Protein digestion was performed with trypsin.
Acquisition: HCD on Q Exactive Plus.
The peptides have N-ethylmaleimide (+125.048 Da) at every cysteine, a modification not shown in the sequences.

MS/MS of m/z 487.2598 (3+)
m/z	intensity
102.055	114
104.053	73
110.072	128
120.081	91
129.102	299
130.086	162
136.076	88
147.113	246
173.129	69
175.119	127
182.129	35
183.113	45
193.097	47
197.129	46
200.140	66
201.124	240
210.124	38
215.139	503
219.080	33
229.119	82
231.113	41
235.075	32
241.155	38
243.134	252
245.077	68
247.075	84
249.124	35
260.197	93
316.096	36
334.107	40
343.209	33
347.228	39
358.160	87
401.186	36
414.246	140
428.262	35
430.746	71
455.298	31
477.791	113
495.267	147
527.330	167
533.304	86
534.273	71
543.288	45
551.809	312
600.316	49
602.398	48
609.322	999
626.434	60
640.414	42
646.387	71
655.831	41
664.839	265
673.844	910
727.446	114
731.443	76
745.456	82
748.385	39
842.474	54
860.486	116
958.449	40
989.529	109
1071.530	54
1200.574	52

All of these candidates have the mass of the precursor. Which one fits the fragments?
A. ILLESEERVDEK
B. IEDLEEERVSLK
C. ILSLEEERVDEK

Answer: B (IEDLEEERVSLK).

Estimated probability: 99%
Matched peaks: y1 147.11 | y2 260.20 | y3 347.23 | y5 602.40 | y6 731.44 | y7 860.49 | y7²⁺ 430.75 | y8 989.53 | y8²⁺ 495.27 | y9²⁺ 551.81 | y10²⁺ 609.32 | y11²⁺ 673.84 | b2 243.13 | b3 358.16 | b10 1200.57 | y1-H2O 129.10 | y1-NH3 130.09 | y7-H2O 842.47 | y10-H2O²⁺ 600.32 | y11-H2O²⁺ 664.84 | a2 215.14 | int. SL-CO 173.13 | int. SL-H2O 183.11 | int. SL 201.12 | int. DL 229.12 | int. ED 245.08 | int. RVS 343.21 | imm(E) 102.06